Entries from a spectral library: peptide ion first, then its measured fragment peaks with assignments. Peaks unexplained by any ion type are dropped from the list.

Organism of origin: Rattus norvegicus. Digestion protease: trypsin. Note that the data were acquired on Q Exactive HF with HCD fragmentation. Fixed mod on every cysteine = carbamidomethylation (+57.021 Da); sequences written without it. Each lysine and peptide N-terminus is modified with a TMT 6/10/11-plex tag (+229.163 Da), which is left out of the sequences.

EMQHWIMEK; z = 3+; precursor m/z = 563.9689
104.053 | 300 = imm(M)
110.072 | 8276 = imm(H)
159.092 | 10000 = imm(W)
230.171 | 2045 = whole tag
272.176 | 1062 = internal-WI-CO
300.171 | 259 = internal-WI
324.146 | 227 = internal-HW
359.212 | 593 = b1
376.276 | 3328 = y1
378.189 | 4500 = b4 2+
471.230 | 2079 = b5 2+
487.310 | 263 = y2-H2O
490.254 | 1217 = b2
505.320 | 3030 = y2
527.774 | 441 = b6 2+
558.291 | 216 = p-NH3 3+
590.315 | 823 = a3
618.313 | 7876 = b3
636.360 | 8281 = y3
727.380 | 1465 = a4
749.445 | 5806 = y4
755.373 | 5903 = b4
935.526 | 1431 = y5
Assignment confidence: 99%